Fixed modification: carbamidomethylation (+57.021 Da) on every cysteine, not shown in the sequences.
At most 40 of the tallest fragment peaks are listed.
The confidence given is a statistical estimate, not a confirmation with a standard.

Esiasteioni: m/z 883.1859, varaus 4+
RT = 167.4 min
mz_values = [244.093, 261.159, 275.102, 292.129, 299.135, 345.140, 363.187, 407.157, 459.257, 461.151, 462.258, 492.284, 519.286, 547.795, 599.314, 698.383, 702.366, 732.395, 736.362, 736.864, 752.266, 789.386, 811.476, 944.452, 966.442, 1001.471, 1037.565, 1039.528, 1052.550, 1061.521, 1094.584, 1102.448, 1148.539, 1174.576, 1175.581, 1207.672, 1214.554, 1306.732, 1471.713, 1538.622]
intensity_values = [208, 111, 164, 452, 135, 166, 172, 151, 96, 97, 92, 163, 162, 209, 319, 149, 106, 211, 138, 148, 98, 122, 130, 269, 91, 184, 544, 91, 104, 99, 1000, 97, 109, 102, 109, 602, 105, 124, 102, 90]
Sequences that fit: {"YQDEDTPPQEHISPQITNEVIGPELVHVSEK as its M+1 isotope": "90%"}
Modified residues: none | Formula: C154H238N40O55 | Intensity explained: 63% | Bonds covered: 12 of 30 | From protein: Disks large homolog 1 (DLG1, Q12959) | Organism: Homo sapiens | Neutral mass: 3528.714 Da (M+1 peak) | Order not shown by the fragments: Y1-Q2, E4-T6, P7-E19, P23-E24, S29-K31
Fragment ions: 1094.58 y10 | 1207.67 y11 | 1037.57 y9 | 292.13 b2 | 599.31 y5 | 547.80 y10 2+ | 244.09 QD internal | 363.19 y3 | 345.14 TNE internal | 275.10 b2-NH3 | 519.29 y9 2+ | 407.16 b3 | 698.38 y6 | 811.48 y7 | 1306.73 y12 | 752.27 b6 | 461.15 DEDT internal | 462.26 y4

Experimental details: Organism: Homo sapiens. The sample: material: cell line; strain: OVSAHO. Enzymatic digestion was performed using trypsin. Precursors were fragmented using HCD.